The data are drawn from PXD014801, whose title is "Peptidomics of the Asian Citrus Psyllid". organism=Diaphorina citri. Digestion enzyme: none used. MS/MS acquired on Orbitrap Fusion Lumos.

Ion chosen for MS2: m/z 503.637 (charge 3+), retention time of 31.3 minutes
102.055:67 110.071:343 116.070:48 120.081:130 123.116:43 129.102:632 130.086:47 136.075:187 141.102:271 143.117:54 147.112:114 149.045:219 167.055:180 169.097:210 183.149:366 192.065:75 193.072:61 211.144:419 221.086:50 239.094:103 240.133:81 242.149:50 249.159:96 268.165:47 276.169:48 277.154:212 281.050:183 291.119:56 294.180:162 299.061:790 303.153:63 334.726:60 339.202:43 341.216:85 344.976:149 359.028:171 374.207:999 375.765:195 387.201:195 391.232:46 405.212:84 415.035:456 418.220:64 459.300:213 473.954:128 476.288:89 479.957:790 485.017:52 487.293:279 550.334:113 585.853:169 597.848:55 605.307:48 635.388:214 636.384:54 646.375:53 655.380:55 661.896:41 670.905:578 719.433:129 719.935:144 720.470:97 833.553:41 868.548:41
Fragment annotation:
* 479.957 = y13(3+)
* 129.102 = y1-H2O
* 670.905 = y12(2+)
* 110.071 = immonium H
* 141.102 = a2
* 635.388 = y11(2+)
* 169.097 = b2
* 585.853 = y10(2+)
* 719.935 = y13(2+)+i
* 120.081 = immonium F
* 719.433 = y13(2+)
* 147.112 = y1
* 550.334 = y9(2+)
* 720.470 = y6
* 240.133 = b3
* 102.055 = immonium E
* 242.149 = internal-AVA
* 605.307 = internal-PAVAHE
* 268.165 = internal-PAV
* 130.086 = y1-NH3
* 339.202 = b4
* 833.553 = y7
* 661.896 = y12-H2O(2+)
Potential peptides:
1. APAVAHEIGKIFKK, probability 0.90
2. APAVAHEIGKIKFK, probability 0.05
The peaks leave doubt about the order of one residue pair.
Mods: none
Calculated monoisotopic mass: 1507.8875 Da
Intensity explained: 39%
Bond coverage: 8 of 13
Protein match: Uncharacterized protein LOC103521603 (LOC103521603, A0A1S3DN85)
Neutral mass: 1507.889 Da
Order not shown by the fragments: H6-E7, G9-K13